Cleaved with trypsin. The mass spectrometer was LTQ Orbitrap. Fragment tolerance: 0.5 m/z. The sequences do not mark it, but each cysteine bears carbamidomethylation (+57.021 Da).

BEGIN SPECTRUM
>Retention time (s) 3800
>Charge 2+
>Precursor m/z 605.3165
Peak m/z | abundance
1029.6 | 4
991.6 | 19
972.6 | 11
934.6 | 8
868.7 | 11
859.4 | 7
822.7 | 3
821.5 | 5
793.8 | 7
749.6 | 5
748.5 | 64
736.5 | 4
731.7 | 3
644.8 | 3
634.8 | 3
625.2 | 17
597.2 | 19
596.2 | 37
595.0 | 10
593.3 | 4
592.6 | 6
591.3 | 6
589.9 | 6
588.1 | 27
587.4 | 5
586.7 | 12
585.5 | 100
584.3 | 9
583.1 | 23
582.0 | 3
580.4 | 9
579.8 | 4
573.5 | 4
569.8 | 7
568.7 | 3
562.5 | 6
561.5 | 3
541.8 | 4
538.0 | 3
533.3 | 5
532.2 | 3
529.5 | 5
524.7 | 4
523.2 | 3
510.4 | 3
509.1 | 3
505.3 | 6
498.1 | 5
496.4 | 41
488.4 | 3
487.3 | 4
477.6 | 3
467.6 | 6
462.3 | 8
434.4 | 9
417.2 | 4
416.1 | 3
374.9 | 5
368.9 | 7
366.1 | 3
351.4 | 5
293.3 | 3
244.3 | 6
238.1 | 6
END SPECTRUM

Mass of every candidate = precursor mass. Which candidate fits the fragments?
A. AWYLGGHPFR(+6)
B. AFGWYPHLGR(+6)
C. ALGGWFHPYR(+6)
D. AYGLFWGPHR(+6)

Option B, AFGWYPHLGR(+6). Totals of matched b and y ions: 4 for A, 17 for B, 2 for C and 3 for D.

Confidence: 0.99
Annotated peaks:
- 351.4: y3
- 434.4: a4
- 462.3: b4
- 496.4: y8^2
- 569.8: y9^2
- 585.5: y5
- 596.2: precursor-H2O^2
- 625.2: b5
- 748.5: y6
- 749.6: y6 13C
- 859.4: b7
- 934.6: y7
- 972.6: b8
- 991.6: y8
- 1029.6: b9